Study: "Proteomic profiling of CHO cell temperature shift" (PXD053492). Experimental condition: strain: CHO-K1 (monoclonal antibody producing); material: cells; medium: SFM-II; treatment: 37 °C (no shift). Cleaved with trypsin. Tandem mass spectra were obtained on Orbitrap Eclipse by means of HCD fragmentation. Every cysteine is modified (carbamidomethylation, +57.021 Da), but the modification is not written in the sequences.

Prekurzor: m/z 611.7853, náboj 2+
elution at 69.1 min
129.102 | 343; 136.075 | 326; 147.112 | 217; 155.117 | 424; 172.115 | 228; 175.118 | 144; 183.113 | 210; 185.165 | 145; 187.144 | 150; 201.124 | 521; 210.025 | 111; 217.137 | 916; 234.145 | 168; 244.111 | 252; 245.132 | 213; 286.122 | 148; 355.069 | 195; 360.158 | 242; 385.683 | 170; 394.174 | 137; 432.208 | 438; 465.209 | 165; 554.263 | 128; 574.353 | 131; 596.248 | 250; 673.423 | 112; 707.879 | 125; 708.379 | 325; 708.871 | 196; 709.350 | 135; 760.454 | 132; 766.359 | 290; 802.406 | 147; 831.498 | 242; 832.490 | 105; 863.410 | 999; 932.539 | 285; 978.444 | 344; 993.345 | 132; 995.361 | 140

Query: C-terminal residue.
Lysine, i.e. K.

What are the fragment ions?
129.10: y1-18
147.11: y1
217.14: a2
234.15: y2
245.13: b2
360.16: b3
394.17: y3
432.21: y8^2+
465.21: y4
596.25: y5
766.36: y7
863.41: y8
978.44: y9

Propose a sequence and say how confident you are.
MLDPGLMACSK, 99%

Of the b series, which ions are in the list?
b2 and b3.

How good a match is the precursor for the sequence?
A theoretical m/z of 611.7851 puts the error at +0.4 ppm.